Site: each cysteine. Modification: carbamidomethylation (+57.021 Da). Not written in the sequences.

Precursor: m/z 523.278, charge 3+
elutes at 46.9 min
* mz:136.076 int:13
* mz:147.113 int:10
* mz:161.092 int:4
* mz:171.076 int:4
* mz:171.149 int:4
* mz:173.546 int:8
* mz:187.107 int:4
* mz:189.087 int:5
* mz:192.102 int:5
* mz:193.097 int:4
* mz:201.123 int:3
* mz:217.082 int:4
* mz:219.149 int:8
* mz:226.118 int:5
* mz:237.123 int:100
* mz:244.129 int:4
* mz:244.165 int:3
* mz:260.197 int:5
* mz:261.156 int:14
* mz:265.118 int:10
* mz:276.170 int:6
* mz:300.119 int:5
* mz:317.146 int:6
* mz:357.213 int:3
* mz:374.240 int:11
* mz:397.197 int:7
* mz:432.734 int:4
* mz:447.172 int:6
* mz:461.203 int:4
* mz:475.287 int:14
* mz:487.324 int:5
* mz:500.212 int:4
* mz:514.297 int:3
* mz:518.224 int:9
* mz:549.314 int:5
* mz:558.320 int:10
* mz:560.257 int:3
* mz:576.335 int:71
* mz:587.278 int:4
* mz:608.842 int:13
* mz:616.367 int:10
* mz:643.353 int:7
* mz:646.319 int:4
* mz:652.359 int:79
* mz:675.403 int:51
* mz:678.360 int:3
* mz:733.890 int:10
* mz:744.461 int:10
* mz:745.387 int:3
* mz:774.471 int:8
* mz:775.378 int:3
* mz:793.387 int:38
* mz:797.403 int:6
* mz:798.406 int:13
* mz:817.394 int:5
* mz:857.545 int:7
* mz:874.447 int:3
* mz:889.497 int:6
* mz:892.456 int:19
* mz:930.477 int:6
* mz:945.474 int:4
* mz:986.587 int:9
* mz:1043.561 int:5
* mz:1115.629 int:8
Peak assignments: {"y1": 147.11, "y2": 261.16, "y3": 374.24, "y4": 487.32, "y4++": 244.17, "y5": 616.37, "y6": 744.46, "y7": 857.55, "y8": 986.59, "y9": 1115.63, "y9++": 558.32, "y10++": 608.84, "y11++": 652.36, "y12++": 733.89, "b2": 265.12, "y2-NH3": 244.13, "y3-NH3": 357.21, "y9-H2O++": 549.31, "y11-H2O++": 643.35, "a2": 237.12, "ST-CO internal": 161.09, "ST-H2O internal": 171.08, "ST internal": 189.09, "STEE internal": 447.17, "imm(Y)": 136.08}
Top candidate: TYSTEELKELLNK
How sure: almost certain, 99%
Alternative assignments: nothing close
PTMs: none; Chemical formula: C69H114N16O25; Calculated mass: 1566.8141 Da; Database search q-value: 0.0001; Taxon: Mus musculus; Residues whose order the peaks leave open: none
Probably mixed in: FKGPFTDVVTTNLK (3+), giving y2 260.20, b2 276.17, y4 475.29, y5 576.34, y6 675.40, b6 678.36, y7 774.47, b7 793.39, y8 889.50, b8 892.46

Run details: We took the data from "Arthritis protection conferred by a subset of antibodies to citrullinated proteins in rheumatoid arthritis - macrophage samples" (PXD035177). Organism: Mus musculus. Sample details: material: macrophage protein extract; treatment: LPS stimulation overnight; dose: 500 ng/ml LPS; extract: immunoprecipitation with biotinylated monoclonal antibody. Proteins were proteolysed with trypsin. The spectra come from Orbitrap Fusion Lumos, and fragmentation was by HCD.